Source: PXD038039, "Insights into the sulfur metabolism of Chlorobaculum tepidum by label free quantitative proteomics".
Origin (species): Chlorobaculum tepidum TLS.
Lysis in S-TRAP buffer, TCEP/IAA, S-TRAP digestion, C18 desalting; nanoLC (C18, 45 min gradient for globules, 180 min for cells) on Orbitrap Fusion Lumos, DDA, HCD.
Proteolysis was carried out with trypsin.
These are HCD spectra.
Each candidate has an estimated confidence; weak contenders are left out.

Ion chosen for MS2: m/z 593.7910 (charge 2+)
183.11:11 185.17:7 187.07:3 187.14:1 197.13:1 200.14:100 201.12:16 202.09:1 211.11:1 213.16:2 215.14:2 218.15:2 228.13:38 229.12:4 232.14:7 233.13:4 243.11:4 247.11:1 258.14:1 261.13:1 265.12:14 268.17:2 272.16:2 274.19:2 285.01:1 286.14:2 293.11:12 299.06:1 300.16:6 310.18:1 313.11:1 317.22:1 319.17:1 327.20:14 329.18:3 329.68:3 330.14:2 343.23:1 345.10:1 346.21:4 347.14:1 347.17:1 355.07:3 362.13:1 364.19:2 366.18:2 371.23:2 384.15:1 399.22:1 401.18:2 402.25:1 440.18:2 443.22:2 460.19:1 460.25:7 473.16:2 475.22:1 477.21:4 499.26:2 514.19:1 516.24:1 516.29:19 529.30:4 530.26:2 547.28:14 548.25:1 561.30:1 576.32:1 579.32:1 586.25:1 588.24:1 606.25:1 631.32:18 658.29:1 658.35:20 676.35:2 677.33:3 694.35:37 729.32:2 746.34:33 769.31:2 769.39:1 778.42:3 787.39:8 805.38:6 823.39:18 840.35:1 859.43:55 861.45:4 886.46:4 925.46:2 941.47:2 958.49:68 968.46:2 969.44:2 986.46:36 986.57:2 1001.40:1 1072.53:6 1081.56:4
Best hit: SIYEFSNQAK
Confidence: very strong
Molecular formula: C53H79N13O18
Theoretical neutral mass: 1185.5666 Da
Explained intensity: 39%
Cleavages seen: 7 of 9
Organism: Chlorobaculum tepidum
Neutral mass: 1185.567 Da
Order taken from the database: S1-I2, A9-K10
Fragment matches: {"218.15": "y2+", "346.21": "y3+", "460.25": "y4+", "547.28": "y5+", "694.35": "y6+", "823.39": "y7+", "986.46": "y8+", "201.12": "b2+", "364.19": "b3+", "969.44": "b8+", "200.14": "y2-H2O+", "329.18": "y3-NH3+", "443.22": "y4-NH3+", "530.26": "y5-NH3+", "676.35": "y6-H2O+", "677.33": "y6-NH3+", "805.38": "y7-H2O+", "183.11": "b2-H2O+", "475.22": "b4-H2O+", "330.14": "int(SNQ)", "401.18": "int(SNQA)", "440.18": "int(YEF)", "477.21": "int(FSNQ)"}
Apparently also in the isolation window: IGEVEPTIDGR/2 at m/z 593.31, with y2+ 232.14, b3+ 300.16, y3+ 347.17, b4+ 399.22, y5+ 561.30, y6+ 658.35, y7+ 787.39, y8+ 886.46, y10+ 1072.53